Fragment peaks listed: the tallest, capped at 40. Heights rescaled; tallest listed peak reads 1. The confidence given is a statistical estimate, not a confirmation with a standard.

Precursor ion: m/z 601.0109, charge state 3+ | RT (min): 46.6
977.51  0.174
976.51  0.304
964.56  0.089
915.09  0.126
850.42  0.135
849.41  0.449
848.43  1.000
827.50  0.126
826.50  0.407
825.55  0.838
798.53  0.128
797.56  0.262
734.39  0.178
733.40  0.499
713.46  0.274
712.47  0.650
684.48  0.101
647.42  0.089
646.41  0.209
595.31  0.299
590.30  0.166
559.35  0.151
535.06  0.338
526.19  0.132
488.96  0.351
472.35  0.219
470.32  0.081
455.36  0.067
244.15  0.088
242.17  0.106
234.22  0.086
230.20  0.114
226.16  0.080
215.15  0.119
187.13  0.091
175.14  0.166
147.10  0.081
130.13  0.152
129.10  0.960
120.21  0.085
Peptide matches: {"RLSLELLKDSSSPSLR": "99%"}
Modifications: none | Molecular formula: C77H137N23O26 | Precursor mass error: +0.2 ppm | Cleavages seen: 9 of 15 | Species: Homo sapiens | Measured neutral mass: 1800.011 Da
Annotated peaks: 175.14 is y1, 472.35 is y4, 559.35 is y5, 646.41 is y6, 733.40 is y7, 848.43 is y8, 976.51 is y9, 488.96 is y9 2+, 470.32 is b4, 712.47 is b6, 825.55 is b7, 535.06 is b9 2+, 455.36 is y4-NH3, 129.10 is a1, 242.17 is a2, 684.48 is a6, 797.56 is a7, 595.31 is parent-H2O 3+, 647.42 is y6 iso1, 713.46 is b6 iso1, 734.39 is y7 iso1, 826.50 is b7 iso1, 849.41 is y8 iso1, 977.51 is y9 iso1

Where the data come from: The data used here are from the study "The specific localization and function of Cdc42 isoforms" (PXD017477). The specimen is from Homo sapiens. The sample: strain: HEK; material: cell lysate; extract: GFP-Trap immunoprecipitation, on-bead trypsin/LysC digest; time: 2 days after transfection. Protease: trypsin. Mass spectrometer: Orbitrap Fusion. Fragmentation method: HCD. MS2 resolution: low (0.5 m/z tolerance).